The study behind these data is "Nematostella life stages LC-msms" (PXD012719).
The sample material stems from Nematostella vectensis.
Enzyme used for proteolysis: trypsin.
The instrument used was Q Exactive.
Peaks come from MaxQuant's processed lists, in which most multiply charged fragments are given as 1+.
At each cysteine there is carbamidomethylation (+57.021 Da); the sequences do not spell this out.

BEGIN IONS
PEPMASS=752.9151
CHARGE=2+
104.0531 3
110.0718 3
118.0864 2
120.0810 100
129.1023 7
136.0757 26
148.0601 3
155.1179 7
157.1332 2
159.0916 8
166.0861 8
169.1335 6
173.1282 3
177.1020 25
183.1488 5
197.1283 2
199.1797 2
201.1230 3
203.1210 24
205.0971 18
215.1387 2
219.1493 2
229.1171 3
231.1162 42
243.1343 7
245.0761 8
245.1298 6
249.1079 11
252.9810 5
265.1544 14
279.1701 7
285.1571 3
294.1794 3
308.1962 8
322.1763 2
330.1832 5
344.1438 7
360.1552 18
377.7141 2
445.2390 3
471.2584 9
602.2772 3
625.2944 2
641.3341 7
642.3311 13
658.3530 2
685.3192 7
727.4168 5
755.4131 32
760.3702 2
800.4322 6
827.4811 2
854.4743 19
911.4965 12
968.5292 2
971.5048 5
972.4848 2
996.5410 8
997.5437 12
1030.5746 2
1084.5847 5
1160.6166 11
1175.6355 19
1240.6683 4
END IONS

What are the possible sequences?
VMVPPLYGNIVGFV (confidence 0.99)

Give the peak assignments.
118.0864 → y(1) +V
265.1544 → y(2) +F
322.1763 → y(3) +G
1175.6355 → y(11)
231.1162 → b(2) +VM
330.1832 → b(3) +V
800.4322 → b(7)
971.5048 → b(9) +GN
1084.5847 → b(10) +I
1240.6683 → b(12) +VG
203.1210 → a(2)
169.1335 → VP-CO internal
177.1020 → GF-CO internal
197.1283 → VP internal
205.0971 → GF internal
285.1571 → GNI internal
294.1794 → VPP internal
308.1962 → PPL internal
471.2584 → PPLY internal
658.3530 → PLYGNI internal
104.0531 → Imm-M
120.0810 → Imm-F
136.0757 → Imm-Y

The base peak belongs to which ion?
That peak, m/z 120.0810, is Imm-F: the immonium ion of phenylalanine.

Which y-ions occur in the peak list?
y1, y2, y3 and y11.

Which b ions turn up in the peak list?
b2, b3, b7, b9, b10 and b12.

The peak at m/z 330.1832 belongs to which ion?
You are looking at b(3) at m/z 330.1832, which corresponds to the first 3 residues (VMV), charge 1+.